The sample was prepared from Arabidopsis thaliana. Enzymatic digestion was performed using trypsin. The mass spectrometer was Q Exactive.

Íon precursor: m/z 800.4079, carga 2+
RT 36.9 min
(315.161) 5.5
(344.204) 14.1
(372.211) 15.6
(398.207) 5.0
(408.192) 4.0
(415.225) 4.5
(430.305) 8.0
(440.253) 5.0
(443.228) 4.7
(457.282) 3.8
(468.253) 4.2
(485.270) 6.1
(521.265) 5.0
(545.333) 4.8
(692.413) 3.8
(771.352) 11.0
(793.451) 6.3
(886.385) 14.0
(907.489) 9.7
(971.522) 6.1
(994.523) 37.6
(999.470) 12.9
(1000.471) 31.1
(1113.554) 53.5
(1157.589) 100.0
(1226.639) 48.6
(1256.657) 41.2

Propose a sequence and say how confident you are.
- GASQVYSNTFDAIVK: near certain

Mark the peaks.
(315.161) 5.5 ?
(344.204) 14.1 ?
(372.211) 15.6 ?
(398.207) 5.0 ?
(408.192) 4.0 ?
(415.225) 4.5 ?
(430.305) 8.0 y4+
(440.253) 5.0 ?
(443.228) 4.7 b5+
(457.282) 3.8 ?
(468.253) 4.2 ?
(485.270) 6.1 ?
(521.265) 5.0 ?
(545.333) 4.8 y5+
(692.413) 3.8 ?
(771.352) 11.0 ?
(793.451) 6.3 y7+
(886.385) 14.0 ?
(907.489) 9.7 y8+
(971.522) 6.1 ?
(994.523) 37.6 y9+
(999.470) 12.9 ?
(1000.471) 31.1 ?
(1113.554) 53.5 ?
(1157.589) 100.0 y10+
(1226.639) 48.6 ?
(1256.657) 41.2 y11+

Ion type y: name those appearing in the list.
y4, y5, y7, y8, y9, y10 and y11.

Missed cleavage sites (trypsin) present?
No missed sites.

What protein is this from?
Protein MITOFERRINLIKE 1, chloroplastic (MFL1, Q9FHX2), residues 146 to 160; the same sequence is also encoded elsewhere (other genes: 2).